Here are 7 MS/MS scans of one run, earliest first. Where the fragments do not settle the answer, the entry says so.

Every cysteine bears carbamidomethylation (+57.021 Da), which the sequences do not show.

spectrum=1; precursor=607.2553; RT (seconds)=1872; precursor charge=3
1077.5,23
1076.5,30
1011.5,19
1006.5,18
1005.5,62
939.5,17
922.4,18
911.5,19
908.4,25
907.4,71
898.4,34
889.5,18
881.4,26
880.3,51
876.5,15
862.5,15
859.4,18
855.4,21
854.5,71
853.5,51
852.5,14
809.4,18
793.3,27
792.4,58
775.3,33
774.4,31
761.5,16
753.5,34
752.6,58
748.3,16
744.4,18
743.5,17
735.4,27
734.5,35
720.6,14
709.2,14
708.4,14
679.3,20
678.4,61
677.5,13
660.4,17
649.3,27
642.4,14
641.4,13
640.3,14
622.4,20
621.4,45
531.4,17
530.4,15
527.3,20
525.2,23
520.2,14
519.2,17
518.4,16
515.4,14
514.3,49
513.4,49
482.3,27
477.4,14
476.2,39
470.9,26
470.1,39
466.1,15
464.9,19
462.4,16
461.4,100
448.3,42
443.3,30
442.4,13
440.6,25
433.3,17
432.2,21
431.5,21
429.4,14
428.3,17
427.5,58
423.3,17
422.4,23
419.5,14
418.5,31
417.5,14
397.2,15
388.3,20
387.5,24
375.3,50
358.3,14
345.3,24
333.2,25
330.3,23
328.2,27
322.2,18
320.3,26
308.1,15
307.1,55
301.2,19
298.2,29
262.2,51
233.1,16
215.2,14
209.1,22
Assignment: CHPPESTAM[Oxidation]NTEDSAR at M+1
Assignment confidence: firm, 98%
Modifications: oxidation on M9
Monoisotopic mass: 1817.7309 Da
Share of listed intensity explained: 18%
Backbone bonds with an ion: 8 of 15
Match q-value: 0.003
Fragment matches:
| m/z | ion |
|---|---|
| 678.4 | y6 |
| 792.4 | y7 |
| 880.3 | b8 |
| 514.3 | b9^2+ |
| 448.3 | y4 |
| 470.1 | y8^2+ |
| 298.2 | b2 |
| 793.3 | y7 iso1 |
| 881.4 | b8 iso1 |
| 333.2 | y3 |
| 679.3 | y6 iso1 |
| 809.4 | b7 |
| 939.5 | y8 |
| 761.5 | y14^2+ |
| 708.4 | b6 |

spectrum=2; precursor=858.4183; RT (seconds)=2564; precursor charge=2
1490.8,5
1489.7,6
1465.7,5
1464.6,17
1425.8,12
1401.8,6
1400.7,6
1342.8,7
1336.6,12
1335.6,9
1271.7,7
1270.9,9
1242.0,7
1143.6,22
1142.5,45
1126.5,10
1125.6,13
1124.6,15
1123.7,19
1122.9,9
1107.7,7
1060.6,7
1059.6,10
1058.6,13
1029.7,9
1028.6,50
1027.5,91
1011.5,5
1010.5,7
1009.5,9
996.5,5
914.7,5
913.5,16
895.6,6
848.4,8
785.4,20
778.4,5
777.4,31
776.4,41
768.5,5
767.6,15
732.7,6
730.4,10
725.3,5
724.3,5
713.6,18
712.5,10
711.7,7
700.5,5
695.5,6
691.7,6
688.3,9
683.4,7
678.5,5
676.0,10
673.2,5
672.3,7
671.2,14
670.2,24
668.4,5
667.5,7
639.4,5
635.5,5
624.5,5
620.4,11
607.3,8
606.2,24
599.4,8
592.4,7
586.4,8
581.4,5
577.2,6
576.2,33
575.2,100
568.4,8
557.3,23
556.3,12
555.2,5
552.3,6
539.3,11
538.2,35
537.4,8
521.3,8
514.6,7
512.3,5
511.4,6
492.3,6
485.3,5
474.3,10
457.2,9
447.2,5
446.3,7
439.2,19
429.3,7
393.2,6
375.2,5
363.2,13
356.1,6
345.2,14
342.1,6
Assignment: QPM[Oxidation]TVDNKPLPDESK at M+1
Assignment confidence: fair, 80%
Competing matches: QPM[Oxidation]TVDN[Deamidated]KPLPDESK - speculative, 15%
Either deamidation, or the instrument picked a heavier isotope.
Fragment matches, assuming the first:
| m/z | ion |
|---|---|
| 575.2 | y5 |
| 1027.5 | y9 |
| 1028.6 | y9 iso1 |
| 1142.5 | y10 |
| 576.2 | y5 iso1 |
| 670.2 | b6-H2O |
| 557.3 | y5-H2O |
| 1143.6 | y10 iso1 |
| 785.4 | y7 |
| 1464.6 | b13-NH3 |
| 913.5 | y8 |
| 345.2 | a3 or y3-H2O |
| 363.2 | y3 |
| 556.3 | b5-NH3 |
| 474.3 | b4 |
| 688.3 | b6 or y6 |
| 1009.5 | y9-H2O or b9-H2O |
| 457.2 | b4-NH3 |
| 1335.6 | b12-NH3 |
| 446.3 | a4 |
| 1342.8 | y12 |
| 1489.7 | y13 |
| 356.1 | b3-NH3 |
| 895.6 | y8-H2O |
| 393.2 | y7^2+ |
| 1490.8 | y13 iso1 |
| 914.7 | y8 iso1 |
| 1465.7 | b13-NH3 iso1 |

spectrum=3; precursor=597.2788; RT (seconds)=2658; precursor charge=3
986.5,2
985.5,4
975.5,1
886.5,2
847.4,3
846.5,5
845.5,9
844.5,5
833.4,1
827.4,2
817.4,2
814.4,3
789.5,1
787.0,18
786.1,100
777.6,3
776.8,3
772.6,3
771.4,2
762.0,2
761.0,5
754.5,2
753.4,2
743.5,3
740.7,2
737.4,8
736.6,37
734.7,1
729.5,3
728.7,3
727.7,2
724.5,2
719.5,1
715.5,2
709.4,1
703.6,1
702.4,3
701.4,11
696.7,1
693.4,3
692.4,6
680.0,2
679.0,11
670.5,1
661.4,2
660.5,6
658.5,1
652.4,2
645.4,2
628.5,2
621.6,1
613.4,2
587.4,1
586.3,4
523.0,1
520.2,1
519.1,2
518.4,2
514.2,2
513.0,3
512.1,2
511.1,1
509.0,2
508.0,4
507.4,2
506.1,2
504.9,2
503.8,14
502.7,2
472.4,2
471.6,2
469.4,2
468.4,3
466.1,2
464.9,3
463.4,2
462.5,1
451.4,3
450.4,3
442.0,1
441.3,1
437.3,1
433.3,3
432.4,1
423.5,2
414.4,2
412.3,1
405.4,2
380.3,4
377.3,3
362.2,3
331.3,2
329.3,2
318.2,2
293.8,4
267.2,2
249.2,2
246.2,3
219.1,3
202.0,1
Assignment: AM[Oxidation]VDNQGDKIDPNEAR at M+1
Assignment confidence: firm, 99%
Modifications: oxidation on M2
Monoisotopic mass: 1787.8108 Da
Share of listed intensity explained: 44%
Backbone bonds with an ion: 7 of 15
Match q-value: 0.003
Fragment matches:
| m/z | ion |
|---|---|
| 786.1 | y14^2+ |
| 736.6 | y13^2+ |
| 679.0 | y12^2+ |
| 701.4 | y6 |
| 586.3 | y5 |
| 219.1 | b2 |
| 246.2 | y2 |
| 702.4 | y6 iso1 |
| 772.6 | b14^2+ |
| 433.3 | b4 |
| 814.4 | y7 |
| 587.4 | y5 iso1 |

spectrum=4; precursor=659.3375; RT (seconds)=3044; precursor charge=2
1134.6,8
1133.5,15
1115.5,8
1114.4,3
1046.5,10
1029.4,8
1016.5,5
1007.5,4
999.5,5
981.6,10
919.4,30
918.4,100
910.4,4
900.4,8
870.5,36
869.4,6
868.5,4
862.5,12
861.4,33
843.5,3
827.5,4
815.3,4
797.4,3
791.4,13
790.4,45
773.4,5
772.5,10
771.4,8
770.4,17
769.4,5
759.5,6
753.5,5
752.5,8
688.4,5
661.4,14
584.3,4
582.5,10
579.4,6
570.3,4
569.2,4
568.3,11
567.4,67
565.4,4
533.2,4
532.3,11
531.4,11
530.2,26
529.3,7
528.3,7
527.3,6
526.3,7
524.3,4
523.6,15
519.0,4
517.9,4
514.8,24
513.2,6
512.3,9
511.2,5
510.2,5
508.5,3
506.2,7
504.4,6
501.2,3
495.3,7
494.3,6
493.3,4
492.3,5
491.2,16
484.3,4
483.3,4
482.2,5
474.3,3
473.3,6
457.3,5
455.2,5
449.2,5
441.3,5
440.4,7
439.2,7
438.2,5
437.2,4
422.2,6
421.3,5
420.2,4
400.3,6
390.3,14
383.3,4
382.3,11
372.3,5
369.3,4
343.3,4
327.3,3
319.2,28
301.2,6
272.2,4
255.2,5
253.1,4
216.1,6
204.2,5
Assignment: LASQGAELGTAN[Deamidated]GK
Assignment confidence: firm, 99%
Modifications: deamidation on N12
Monoisotopic mass: 1316.6572 Da
Share of listed intensity explained: 63%
Backbone bonds with an ion: 11 of 13
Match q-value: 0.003
Fragment matches:
| m/z | ion |
|---|---|
| 918.4 | y10 |
| 567.4 | y12^2+ |
| 790.4 | y8 |
| 861.4 | y9 |
| 919.4 | y10 iso1 |
| 319.2 | y3 |
| 530.2 | y6-H2O |
| 514.8 | y11-H2O^2+ |
| 770.4 | b8 |
| 491.2 | y5 |
| 1133.5 | y12 |
| 390.3 | y4 |
| 661.4 | y7 |
| 791.4 | y8 iso1 |
| 862.5 | y9 iso1 |
| 382.3 | b4-H2O |
| 531.4 | y6-H2O iso1 |
| 1046.5 | y11 |
| 981.6 | b11-H2O |
| 772.5 | y8-H2O |
| 1029.4 | y11-NH3 |
| 771.4 | b8 iso1 |
| 900.4 | y10-H2O or a10 |
| 1134.6 | y12 iso1 |
| 1115.5 | y12-H2O |
| 439.2 | b5-H2O |
| 528.3 | b6 |
| 400.3 | b4 |
| 301.2 | y3-H2O |
| 492.3 | y5 iso1 |
| 204.2 | y2 |
| 999.5 | b11 |
| 510.2 | b6-H2O |
| 457.3 | b5 |
| 827.5 | b9 |
| 910.4 | b10-H2O |
| 272.2 | b3 |
| 843.5 | y9-H2O |

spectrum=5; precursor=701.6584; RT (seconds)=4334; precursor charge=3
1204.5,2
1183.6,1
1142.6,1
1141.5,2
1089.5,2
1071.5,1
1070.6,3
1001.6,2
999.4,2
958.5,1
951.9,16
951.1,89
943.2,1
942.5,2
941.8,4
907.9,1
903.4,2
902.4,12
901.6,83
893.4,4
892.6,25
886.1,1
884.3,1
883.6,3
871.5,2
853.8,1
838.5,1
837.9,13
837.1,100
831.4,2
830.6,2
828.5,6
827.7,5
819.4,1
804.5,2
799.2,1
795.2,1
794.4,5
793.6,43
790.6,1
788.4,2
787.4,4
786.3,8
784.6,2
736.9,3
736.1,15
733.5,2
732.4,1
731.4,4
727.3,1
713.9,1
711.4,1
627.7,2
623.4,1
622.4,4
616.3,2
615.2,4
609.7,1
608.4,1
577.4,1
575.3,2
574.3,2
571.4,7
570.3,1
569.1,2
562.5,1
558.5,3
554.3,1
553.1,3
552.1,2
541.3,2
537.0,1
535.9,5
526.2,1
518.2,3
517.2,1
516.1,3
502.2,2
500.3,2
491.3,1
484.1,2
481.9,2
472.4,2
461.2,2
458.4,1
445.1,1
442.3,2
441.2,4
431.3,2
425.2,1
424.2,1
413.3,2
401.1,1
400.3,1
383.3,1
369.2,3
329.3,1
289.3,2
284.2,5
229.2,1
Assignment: TTVESN[Deamidated]SELAAQCHLGDAAK
Assignment confidence: firm, 98%
Modifications: deamidation on N6
Monoisotopic mass: 2101.9586 Da
Share of listed intensity explained: 66%
Backbone bonds with an ion: 10 of 19
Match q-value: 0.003
Fragment matches:
| m/z | ion |
|---|---|
| 837.1 | y16^2+ |
| 951.1 | y18^2+ |
| 901.6 | y17^2+ |
| 793.6 | y15^2+ |
| 892.6 | y17-H2O^2+ |
| 736.1 | y14^2+ |
| 571.4 | y11^2+ |
| 535.9 | y10^2+ |
| 284.2 | b3-H2O |
| 615.2 | b6-H2O |
| 1070.6 | y10 |
| 518.2 | b5 |
| 871.5 | y8 |
| 461.2 | y5 |
| 431.3 | b4 |
| 574.3 | y6 |
| 616.3 | b6-H2O iso1 |
| 1071.5 | y10 iso1 |

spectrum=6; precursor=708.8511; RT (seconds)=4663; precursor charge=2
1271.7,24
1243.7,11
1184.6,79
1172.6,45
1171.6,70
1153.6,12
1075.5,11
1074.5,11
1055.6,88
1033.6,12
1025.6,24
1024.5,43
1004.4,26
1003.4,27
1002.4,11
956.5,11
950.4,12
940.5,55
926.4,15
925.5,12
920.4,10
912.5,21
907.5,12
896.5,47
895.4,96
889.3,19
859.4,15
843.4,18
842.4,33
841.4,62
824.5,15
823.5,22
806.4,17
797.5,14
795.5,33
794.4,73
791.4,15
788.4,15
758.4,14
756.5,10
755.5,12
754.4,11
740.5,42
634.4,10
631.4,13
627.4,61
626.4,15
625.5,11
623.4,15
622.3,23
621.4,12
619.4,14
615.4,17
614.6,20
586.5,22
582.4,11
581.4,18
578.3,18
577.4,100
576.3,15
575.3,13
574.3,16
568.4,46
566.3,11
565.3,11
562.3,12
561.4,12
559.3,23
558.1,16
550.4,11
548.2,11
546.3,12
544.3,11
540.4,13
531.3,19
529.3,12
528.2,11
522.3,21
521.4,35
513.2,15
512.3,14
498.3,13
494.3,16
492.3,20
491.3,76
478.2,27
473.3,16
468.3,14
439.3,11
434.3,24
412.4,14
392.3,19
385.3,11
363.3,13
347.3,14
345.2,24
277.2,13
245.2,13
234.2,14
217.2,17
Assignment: MIFETTTTGSATR at M+1
Assignment confidence: firm, 99%
Modifications: none
Monoisotopic mass: 1414.6762 Da
Share of listed intensity explained: 32%
Backbone bonds with an ion: 6 of 12
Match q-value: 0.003
Fragment matches:
| m/z | ion |
|---|---|
| 895.4 | y9 |
| 491.3 | y5 |
| 794.4 | y8 |
| 1171.6 | y11 |
| 896.5 | y9 iso1 |
| 1172.6 | y11 iso1 |
| 1024.5 | y10 |
| 521.4 | b4 |
| 795.5 | y8 iso1 |
| 434.3 | y4 |
| 1025.6 | y10 iso1 |
| 622.3 | b5 |
| 586.5 | y11^2+ |
| 492.3 | y5 iso1 |
| 392.3 | b3 |
| 806.4 | b7-H2O |
| 217.2 | a2 |
| 574.3 | y6-H2O |
| 473.3 | y5-H2O |
| 347.3 | y3 or y7^2+ |
| 245.2 | b2 |
| 925.5 | b8 |

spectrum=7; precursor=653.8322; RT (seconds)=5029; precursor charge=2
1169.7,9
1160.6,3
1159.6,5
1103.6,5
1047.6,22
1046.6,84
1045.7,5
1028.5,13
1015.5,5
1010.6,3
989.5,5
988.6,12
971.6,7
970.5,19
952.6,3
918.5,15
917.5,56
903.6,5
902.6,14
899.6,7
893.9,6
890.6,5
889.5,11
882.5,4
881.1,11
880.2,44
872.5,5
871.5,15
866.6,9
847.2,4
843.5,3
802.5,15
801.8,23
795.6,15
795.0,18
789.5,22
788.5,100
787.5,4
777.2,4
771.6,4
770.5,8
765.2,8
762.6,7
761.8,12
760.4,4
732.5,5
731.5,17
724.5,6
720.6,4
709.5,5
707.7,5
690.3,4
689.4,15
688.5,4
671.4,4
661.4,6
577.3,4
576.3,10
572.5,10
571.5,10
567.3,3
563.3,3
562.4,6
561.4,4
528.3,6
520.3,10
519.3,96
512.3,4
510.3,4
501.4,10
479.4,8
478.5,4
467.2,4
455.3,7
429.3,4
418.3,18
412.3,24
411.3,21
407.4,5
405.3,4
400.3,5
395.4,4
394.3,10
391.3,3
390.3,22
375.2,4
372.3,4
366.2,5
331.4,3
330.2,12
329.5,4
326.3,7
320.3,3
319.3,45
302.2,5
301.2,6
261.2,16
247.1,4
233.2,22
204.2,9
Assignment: M[Oxidation]IEEGLVTVN[Deamidated]GK
Assignment confidence: firm, 99%
Modifications: oxidation on M1 and deamidation on N10
Monoisotopic mass: 1305.6486 Da
Share of listed intensity explained: 63%
Backbone bonds with an ion: 10 of 11
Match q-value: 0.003
Fragment matches:
| m/z | ion |
|---|---|
| 788.5 | y8 |
| 519.3 | b4 or y5 |
| 1046.6 | y10 |
| 917.5 | y9 |
| 319.3 | y3 |
| 1047.6 | y10 iso1 |
| 789.5 | y8 iso1 |
| 390.3 | b3 |
| 233.2 | a2 |
| 970.5 | b9-H2O |
| 418.3 | y4 |
| 731.5 | y7 |
| 261.2 | b2 |
| 871.5 | b8-H2O |
| 918.5 | y9 iso1 |
| 689.4 | b6 |
| 1028.5 | y10-H2O |
| 988.6 | b9 |
| 889.5 | b8 |
| 576.3 | b5 |
| 501.4 | y5-H2O or b4-H2O |
| 571.5 | y11-H2O^2+ |
| 204.2 | y2 |
| 770.5 | b7-H2O or y8-H2O |
| 971.6 | b9-H2O iso1 |
| 899.6 | y9-H2O |
| 661.4 | a6 |
| 301.2 | y3-H2O |
| 989.5 | b9 iso1 |
| 1103.6 | b10 |
| 872.5 | b8-H2O iso1 |
| 1159.6 | y11 |
| 890.6 | b8 iso1 |
| 366.2 | y7^2+ |
| 732.5 | y7 iso1 |
| 400.3 | y4-H2O |
| 671.4 | b6-H2O |
| 760.4 | a7 |
| 372.3 | b3-H2O |
| 577.3 | b5 iso1 |
| 690.3 | b6 iso1 |
| 391.3 | b3 iso1 |
| 1160.6 | b11 |

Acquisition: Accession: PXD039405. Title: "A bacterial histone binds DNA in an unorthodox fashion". The sample: organism: Bdellovibrio bacteriovorus; material: cells; extract: sucrose gradient top fraction (soluble cytosolic proteins); method: LTQ Orbitrap Velos, CID, 120 min stepped gradient. Protease used: trypsin. How were the ions fragmented? By CID. Low-resolution MS/MS; allow 0.5 m/z on fragment masses.